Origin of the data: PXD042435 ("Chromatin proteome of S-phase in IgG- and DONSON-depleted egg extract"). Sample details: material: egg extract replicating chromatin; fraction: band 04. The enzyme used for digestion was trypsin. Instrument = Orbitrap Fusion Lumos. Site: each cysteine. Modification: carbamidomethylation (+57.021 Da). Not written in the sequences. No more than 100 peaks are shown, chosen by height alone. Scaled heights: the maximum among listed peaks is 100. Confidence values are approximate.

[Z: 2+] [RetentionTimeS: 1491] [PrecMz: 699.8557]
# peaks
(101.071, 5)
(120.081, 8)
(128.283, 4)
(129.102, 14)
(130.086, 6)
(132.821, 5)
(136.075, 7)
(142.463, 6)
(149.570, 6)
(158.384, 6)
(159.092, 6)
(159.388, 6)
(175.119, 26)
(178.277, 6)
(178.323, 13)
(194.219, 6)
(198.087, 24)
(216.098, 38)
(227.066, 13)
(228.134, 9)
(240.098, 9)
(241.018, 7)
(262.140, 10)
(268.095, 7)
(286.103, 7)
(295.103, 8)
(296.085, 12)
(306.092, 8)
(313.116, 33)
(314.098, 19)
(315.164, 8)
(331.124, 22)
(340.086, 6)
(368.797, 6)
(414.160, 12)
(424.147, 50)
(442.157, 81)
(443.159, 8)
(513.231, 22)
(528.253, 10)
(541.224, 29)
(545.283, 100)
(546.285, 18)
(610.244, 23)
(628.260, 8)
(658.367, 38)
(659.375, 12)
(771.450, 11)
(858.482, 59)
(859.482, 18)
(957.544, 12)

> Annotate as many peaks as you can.
175.12: y1+ +R, 545.28: y4+ +PSW, 658.37: y5+ +L, 771.45: y6+ +I, 858.48: y7+ +S, 957.54: y8+ +V, 227.07: b2+ +(-17.03)-QD, 314.10: b3+ +S, 442.16: b4+ +Q, 541.22: b5+ +V, 628.26: b6+ +S, 528.25: y4-NH3+, 296.09: b3-H2O+, 424.15: b4-H2O+, 610.24: b6-H2O+, 286.10: a3+, 414.16: a4+, 513.23: a5+, 198.09: internal SQ-H2O, 216.10: internal SQ, 228.13: internal QV, 313.12: internal DSQ-H2O, 315.16: internal SQV, 331.12: internal DSQ, 101.07: Q immonium, 159.09: W immonium, 443.16: b4+ isotope, 546.29: y4+ isotope, 659.38: y5+ isotope, 859.48: y7+ isotope

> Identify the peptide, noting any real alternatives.
(-17.03)-QDSQVSILPSWR (very high)

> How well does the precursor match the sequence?
That is an error of +2.1 ppm, since the calculated m/z is 699.8542.